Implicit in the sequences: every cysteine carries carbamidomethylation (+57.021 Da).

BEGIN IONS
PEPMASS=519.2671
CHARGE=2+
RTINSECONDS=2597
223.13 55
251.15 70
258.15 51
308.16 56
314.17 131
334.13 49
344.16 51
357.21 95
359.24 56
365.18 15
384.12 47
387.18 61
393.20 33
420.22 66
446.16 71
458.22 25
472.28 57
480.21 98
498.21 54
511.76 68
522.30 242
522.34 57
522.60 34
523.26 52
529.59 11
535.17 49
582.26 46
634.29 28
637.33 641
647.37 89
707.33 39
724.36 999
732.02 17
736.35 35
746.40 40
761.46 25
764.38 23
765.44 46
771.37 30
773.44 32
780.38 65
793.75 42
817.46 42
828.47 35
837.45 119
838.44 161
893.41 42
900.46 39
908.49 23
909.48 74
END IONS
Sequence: EALSDYALR
Probability: 0.99
Lower-ranked matches: none
Bonds covered: 6 of 8 | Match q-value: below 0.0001
Explained peaks:
359.24: y3
522.30: y4
637.33: y5
724.36: y6
837.45: y7
908.49: y8
314.17: b3
707.33: y6-NH3
498.21: b5-H2O
387.18: int. ALSD

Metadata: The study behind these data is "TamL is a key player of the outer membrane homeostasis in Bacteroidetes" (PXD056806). Species of origin: Flavobacterium johnsoniae. Sample conditions: medium: CYE medium. The proteins underwent trypsin digestion. Measurements were performed with timsTOF Pro as the instrument.